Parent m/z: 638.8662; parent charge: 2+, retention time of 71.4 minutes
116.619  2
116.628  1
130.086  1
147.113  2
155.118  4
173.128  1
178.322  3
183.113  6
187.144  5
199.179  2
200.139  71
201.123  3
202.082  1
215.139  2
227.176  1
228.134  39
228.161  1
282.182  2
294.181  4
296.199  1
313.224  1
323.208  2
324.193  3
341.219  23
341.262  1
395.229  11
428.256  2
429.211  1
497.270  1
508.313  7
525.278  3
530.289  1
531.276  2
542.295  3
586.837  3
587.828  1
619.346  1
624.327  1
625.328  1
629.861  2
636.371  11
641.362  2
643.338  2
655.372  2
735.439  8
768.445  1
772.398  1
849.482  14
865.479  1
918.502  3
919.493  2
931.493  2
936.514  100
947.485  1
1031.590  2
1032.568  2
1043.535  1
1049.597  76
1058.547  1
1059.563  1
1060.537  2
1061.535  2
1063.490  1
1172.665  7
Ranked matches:
- NLISNVQITFK, probability 99%
PTMs: none
Formula: C58H97N15O17
Bonds covered: 9 of 10
Neutral mass: 1275.718 Da
Annotated peaks:
y8	936.51
y9	1049.60
a2	200.14
b2	228.13
b3	341.22
y7	849.48
y3	395.23
y5	636.37
y6	735.44
y4	508.31
int(IS-H2O)	183.11
int(IT-CO)	187.14
y2	294.18
b5	542.30
int(IS)	201.12
b3-NH3	324.19
y8-H2O	918.50
y1	147.11
precursor-H2O 2+	629.86
int(LI-CO)	199.18
b3-H2O	323.21
y9-NH3	1032.57
y9-H2O	1031.59
int(IT)	215.14
y8-NH3	919.49
b6	641.36
y5-NH3	619.35
a3	313.22
int(LI)	227.18
int(SN)	202.08
int(SNVQ)	429.21
int(IS-CO)	173.13
b8-NH3	865.48
y1-NH3	130.09

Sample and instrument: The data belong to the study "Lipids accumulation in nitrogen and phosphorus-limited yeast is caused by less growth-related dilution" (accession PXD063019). Organisms in this study: Yarrowia lipolytica and Rhodotorula toruloides. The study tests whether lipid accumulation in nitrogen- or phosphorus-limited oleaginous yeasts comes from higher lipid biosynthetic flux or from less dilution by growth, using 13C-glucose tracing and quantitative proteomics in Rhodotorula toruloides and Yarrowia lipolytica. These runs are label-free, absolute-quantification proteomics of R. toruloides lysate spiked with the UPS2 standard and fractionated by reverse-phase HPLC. Recorded for this sample: strain: IFO0880; material: cells; method: label-free data-dependent acquisition, Orbitrap Fusion Lumos. Proteolysis: trypsin. The technique used to fragment the peptides was HCD.